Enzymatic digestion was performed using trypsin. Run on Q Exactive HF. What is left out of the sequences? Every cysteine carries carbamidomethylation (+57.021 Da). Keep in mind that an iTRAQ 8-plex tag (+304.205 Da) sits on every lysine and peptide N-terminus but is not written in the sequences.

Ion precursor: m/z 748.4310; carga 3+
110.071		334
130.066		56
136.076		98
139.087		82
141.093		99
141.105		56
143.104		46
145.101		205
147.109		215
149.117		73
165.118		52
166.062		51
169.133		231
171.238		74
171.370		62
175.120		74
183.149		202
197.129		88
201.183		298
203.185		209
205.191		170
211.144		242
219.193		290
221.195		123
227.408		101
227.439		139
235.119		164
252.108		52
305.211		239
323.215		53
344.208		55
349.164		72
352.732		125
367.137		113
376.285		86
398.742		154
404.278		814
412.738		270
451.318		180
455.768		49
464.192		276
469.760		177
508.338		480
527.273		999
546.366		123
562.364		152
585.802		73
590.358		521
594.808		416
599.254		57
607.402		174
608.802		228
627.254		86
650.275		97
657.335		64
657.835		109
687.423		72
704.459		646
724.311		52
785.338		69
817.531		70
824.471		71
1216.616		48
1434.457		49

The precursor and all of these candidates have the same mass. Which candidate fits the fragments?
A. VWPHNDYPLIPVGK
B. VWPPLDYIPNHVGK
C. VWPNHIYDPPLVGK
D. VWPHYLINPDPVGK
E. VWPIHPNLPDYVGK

A, sequence VWPHNDYPLIPVGK. The b and y ions that match come to 16 for A, 6 for B, 8 for C, 10 for D and 6 for E.

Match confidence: very strong, 99%
What each peak is: 527.27: b6^2, 404.28: b1, 704.46: y4, 590.36: b2, 508.34: y2, 110.07: H immonium, 412.74: b4^2, 211.14: internal PL, 305.21: whole tag, 169.13: internal PV-CO, 608.80: b7^2, 183.15: internal PL-CO, 451.32: y1, 469.76: b5^2, 607.40: y3, 235.12: internal PH, 562.36: a2, 352.73: y4^2, 367.14: internal HND, 136.08: Y immonium, 197.13: internal PV, 376.29: a1, 627.25: internal PHNDY, 349.16: internal PHN, 687.42: b3, 824.47: b4, 817.53: y5, 657.34: b8^2, 252.11: internal HN, 1216.62: b7